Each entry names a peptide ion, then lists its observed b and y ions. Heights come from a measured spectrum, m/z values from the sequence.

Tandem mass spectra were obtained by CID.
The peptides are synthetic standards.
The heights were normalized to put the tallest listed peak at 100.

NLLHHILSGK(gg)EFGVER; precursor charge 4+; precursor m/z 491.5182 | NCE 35
1) 175.119 (1) <y1>
2) 228.134 (6) <b2>
3) 304.162 (8) <y2>
4) 308.172 (1) <b5++>
5) 341.218 (3) <b3>
6) 345.845 (2) <y8+++>
7) 364.714 (8) <b6++>
8) 403.230 (5) <y3>
9) 409.903 (7) <b10+++>
10) 412.551 (2) <y10+++>
11) 421.256 (7) <b7++>
12) 450.245 (3) <y11+++>
13) 452.918 (8) <b11+++>
14) 460.251 (26) <y4>
15) 464.772 (2) <b8++>
16) 495.932 (3) <y12+++>
17) 501.940 (9) <b12+++>
18) 518.265 (3) <y8++>
19) 520.948 (2) <b13+++>
20) 541.618 (14) <y13+++>
21) 553.970 (3) <b14+++>
22) 561.781 (10) <y9++>
23) 579.313 (100) <y14+++>
24) 596.985 (1) <b15+++>
25) 607.320 (16) <y5>
26) 614.352 (7) <b10++>
27) 615.336 (8) <b5>
28) 617.008 (10) <y15+++>
29) 618.323 (14) <y10++>
30) 674.865 (3) <y11++>
31) 678.873 (5) <b11++>
32) 728.420 (2) <b6>
33) 736.362 (4) <y6>
34) 743.394 (8) <y12++>

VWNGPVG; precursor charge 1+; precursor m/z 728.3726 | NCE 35
1) 272.160 (33) <y3>
2) 286.155 (12) <b2>
3) 329.182 (27) <y4>
4) 400.198 (23) <b3>
5) 443.225 (100) <y5>
6) 457.219 (51) <b4>
7) 554.272 (6) <b5>
8) 629.304 (11) <y6>
9) 653.341 (98) <b6>

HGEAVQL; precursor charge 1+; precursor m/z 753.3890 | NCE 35
1) 260.160 (4) <y2>
2) 324.130 (10) <b3>
3) 359.229 (2) <y3>
4) 395.167 (24) <b4>
5) 494.236 (100) <b5>
6) 559.309 (4) <y5>
7) 616.330 (5) <y6>
8) 622.294 (79) <b6>

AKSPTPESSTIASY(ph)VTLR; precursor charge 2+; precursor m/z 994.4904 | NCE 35
1) 384.224 (4) <b4>
2) 389.251 (8) <y3>
3) 443.219 (4) <b9++>
4) 485.272 (11) <b5>
5) 488.319 (15) <y4>
6) 493.743 (4) <b10++>
7) 550.285 (1) <b11++>
8) 582.325 (3) <b6>
9) 585.804 (6) <b12++>
10) 595.794 (2) <y10++>
11) 629.320 (4) <b13++>
12) 639.310 (5) <y11++>
13) 703.832 (5) <y12++>
14) 711.367 (14) <b7>
15) 731.349 (13) <y5>
16) 750.835 (8) <b14++>
17) 752.358 (57) <y13++>
18) 798.399 (11) <b8>
19) 800.369 (6) <b15++>
20) 802.882 (18) <y14++>
21) 818.381 (37) <y6>
22) 850.893 (9) <b16++>
23) 851.408 (44) <y15++>
24) 885.431 (37) <b9>
25) 889.418 (83) <y7>
26) 894.924 (100) <y16++>
27) 907.435 (8) <b17++>
28) 958.972 (15) <y17++>
29) 986.479 (9) <b10>
30) 1002.502 (23) <y8>
31) 1099.563 (24) <b11>
32) 1103.550 (29) <y9>
33) 1170.600 (18) <b12>
34) 1190.582 (23) <y10>
35) 1257.632 (6) <b13>
36) 1277.614 (45) <y11>
37) 1406.656 (7) <y12>
38) 1500.662 (5) <b14>
39) 1503.709 (85) <y13>
40) 1599.730 (9) <b15>
41) 1604.757 (6) <y14>
42) 1700.778 (2) <b16>
43) 1701.809 (29) <y15>
44) 1788.842 (5) <y16>
45) 1813.862 (9) <b17>

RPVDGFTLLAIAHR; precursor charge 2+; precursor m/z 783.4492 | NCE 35
1) 312.178 (5) <y2>
2) 353.230 (3) <b3>
3) 383.215 (2) <y3>
4) 397.256 (5) <y7++>
5) 443.743 (2) <b8++>
6) 447.780 (1) <y8++>
7) 468.257 (55) <b4>
8) 496.299 (7) <y4>
9) 500.285 (2) <b9++>
10) 525.278 (2) <b5>
11) 535.803 (3) <b10++>
12) 549.825 (5) <y10++>
13) 567.336 (3) <y5>
14) 592.345 (2) <b11++>
15) 607.338 (2) <y11++>
16) 627.864 (3) <b12++>
17) 656.872 (2) <y12++>
18) 672.346 (2) <b6>
19) 680.420 (6) <y6>
20) 696.393 (6) <b13++>
21) 705.399 (8) <y13++>
22) 793.504 (4) <y7>
23) 886.478 (4) <b8>
24) 894.552 (5) <y8>
25) 999.562 (3) <b9>
26) 1041.620 (3) <y9>
27) 1070.599 (15) <b10>
28) 1098.642 (100) <y10>
29) 1183.683 (7) <b11>
30) 1213.669 (9) <y11>
31) 1254.720 (17) <b12>
32) 1312.737 (3) <y12>
33) 1391.779 (21) <b13>
34) 1409.790 (16) <y13>

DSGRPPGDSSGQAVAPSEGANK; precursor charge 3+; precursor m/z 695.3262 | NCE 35
1) 261.156 (2) <y2>
2) 351.674 (8) <y7++>
3) 387.193 (4) <y8++>
4) 389.214 (4) <y4>
5) 416.189 (5) <b4>
6) 436.727 (2) <y9++>
7) 472.246 (2) <y10++>
8) 478.707 (1) <b10++>
9) 507.218 (1) <b11++>
10) 518.257 (2) <y5>
11) 536.275 (2) <y11++>
12) 564.786 (2) <y12++>
13) 571.247 (19) <b12++>
14) 605.289 (3) <y6>
15) 606.766 (64) <b13++>
16) 608.302 (11) <y13++>
17) 610.294 (1) <b6>
18) 651.818 (2) <y14++>
19) 656.300 (100) <b14++>
20) 667.316 (2) <b7>
21) 702.342 (37) <y7>
22) 773.379 (66) <y8>
23) 782.343 (2) <b8>
24) 783.861 (2) <b17++>
25) 834.895 (5) <y18++>
26) 848.382 (3) <b18++>
27) 869.375 (1) <b9>
28) 872.447 (30) <y9>
29) 912.411 (6) <b20++>
30) 912.945 (2) <y19++>
31) 943.484 (10) <y10>
32) 956.407 (2) <b10>
33) 969.433 (4) <b21++>
34) 1013.428 (2) <b11>
35) 1141.487 (3) <b12>
36) 1212.524 (3) <b13>
37) 1311.592 (2) <b14>
38) 1382.630 (2) <b15>

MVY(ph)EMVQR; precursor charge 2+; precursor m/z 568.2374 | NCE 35
1) 175.119 (3) <y1>
2) 231.116 (12) <b2>
3) 303.178 (13) <y2>
4) 402.246 (15) <y3>
5) 474.146 (16) <b3>
6) 502.717 (18) <y7++>
7) 533.286 (10) <y4>
8) 603.188 (9) <b4>
9) 662.329 (17) <y5>
10) 734.229 (8) <b5>
11) 833.297 (7) <b6>
12) 905.359 (100) <y6>
13) 961.356 (6) <b7>
14) 1004.427 (10) <y7>